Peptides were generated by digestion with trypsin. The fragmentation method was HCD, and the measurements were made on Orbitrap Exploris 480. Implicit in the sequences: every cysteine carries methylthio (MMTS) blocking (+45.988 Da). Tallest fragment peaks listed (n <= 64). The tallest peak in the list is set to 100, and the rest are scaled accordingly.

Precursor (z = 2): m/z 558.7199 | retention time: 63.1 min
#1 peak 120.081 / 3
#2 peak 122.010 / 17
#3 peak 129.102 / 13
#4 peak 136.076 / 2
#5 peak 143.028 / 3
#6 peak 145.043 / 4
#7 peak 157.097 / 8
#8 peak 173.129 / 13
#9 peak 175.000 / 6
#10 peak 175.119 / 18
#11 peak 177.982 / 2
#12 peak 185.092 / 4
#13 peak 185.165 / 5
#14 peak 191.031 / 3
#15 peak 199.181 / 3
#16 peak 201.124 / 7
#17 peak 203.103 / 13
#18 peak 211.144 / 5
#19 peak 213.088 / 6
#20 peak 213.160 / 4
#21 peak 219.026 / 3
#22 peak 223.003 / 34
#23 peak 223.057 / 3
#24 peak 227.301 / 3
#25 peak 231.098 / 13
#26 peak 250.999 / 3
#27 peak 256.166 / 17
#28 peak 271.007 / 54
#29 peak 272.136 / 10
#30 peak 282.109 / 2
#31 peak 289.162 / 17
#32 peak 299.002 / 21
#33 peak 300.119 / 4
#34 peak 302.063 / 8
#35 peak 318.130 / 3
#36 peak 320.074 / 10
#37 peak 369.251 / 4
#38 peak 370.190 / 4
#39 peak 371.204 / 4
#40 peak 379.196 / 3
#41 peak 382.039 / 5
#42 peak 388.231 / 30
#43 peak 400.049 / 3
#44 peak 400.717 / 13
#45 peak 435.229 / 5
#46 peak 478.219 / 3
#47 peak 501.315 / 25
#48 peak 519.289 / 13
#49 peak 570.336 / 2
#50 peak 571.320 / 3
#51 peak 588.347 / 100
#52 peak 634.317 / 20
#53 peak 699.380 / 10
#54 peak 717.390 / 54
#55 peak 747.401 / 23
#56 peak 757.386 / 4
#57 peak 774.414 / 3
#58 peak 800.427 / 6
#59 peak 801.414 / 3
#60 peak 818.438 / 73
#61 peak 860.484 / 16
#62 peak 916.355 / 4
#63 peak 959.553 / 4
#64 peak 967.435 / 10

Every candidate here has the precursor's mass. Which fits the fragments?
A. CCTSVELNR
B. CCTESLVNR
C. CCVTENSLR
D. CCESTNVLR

CCTESLVNR, labeled B. The b and y ions that match come to 7 for A, 10 for B, 4 for C and 5 for D.

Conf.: almost certain
Labelled peaks: 122.010 a1, 173.129 SL-28 internal, 175.119 y1, 185.165 LV-28 internal, 201.124 SL internal, 203.103 TE-28 internal, 213.088 TE-18 internal, 213.160 LV internal, 231.098 TE internal, 271.007 a2, 272.136 y2-17, 289.162 y2, 299.002 b2, 300.119 TES-18 internal, 318.130 TES internal, 371.204 y3-17, 382.039 b3-18, 388.231 y3, 400.049 b3, 400.717 y7-18^2, 501.315 y4, 570.336 y5-18, 571.320 y5-17, 588.347 y5, 699.380 y6-18, 717.390 y6, 800.427 y7-18, 801.414 y7-17, 818.438 y7, 967.435 y8